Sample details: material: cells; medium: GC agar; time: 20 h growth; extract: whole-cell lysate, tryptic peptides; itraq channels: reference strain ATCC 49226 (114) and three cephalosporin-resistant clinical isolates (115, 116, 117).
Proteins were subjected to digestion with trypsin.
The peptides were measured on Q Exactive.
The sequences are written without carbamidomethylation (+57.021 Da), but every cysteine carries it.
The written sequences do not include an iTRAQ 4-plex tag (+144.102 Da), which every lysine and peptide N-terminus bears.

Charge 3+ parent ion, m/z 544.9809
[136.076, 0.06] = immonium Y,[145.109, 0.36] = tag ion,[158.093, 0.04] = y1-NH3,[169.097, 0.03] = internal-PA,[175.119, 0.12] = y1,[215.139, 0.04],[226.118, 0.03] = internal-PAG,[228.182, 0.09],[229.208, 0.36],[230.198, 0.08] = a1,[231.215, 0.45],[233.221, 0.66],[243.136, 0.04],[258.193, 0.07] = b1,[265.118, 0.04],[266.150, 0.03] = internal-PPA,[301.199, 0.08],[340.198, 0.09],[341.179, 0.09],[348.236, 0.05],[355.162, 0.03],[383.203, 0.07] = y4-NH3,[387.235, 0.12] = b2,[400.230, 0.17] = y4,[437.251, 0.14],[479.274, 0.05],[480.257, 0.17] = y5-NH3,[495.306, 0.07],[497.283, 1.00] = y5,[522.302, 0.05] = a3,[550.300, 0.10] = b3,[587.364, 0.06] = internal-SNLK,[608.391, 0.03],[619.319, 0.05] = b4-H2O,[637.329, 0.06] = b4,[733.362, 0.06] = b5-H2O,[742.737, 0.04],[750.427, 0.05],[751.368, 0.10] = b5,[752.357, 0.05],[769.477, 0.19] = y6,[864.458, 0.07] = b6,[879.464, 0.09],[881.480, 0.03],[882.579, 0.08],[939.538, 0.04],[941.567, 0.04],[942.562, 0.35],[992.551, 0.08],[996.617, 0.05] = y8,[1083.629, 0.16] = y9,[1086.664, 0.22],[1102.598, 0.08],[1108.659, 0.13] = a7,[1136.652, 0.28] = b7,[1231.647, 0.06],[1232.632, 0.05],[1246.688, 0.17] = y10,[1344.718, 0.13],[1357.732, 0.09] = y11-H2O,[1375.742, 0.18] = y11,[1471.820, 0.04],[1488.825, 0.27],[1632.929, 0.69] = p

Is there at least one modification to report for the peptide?
None to report.

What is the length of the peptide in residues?
The peptide has 12 residues.

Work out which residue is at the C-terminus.
R = arginine.

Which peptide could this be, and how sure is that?
IEYSNLKPPAGR
Certainty: secure

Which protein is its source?
Single-stranded DNA-binding protein (ESCNG_190010, D5K9I5), residues 99 to 110.

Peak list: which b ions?
b1, b2, b3, b4, b5, b6 and b7.

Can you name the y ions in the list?
y1, y4, y5, y6, y8, y9, y10 and y11.

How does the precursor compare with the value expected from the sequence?
Calculation gives m/z 544.9819, hence an error of -1.8 ppm.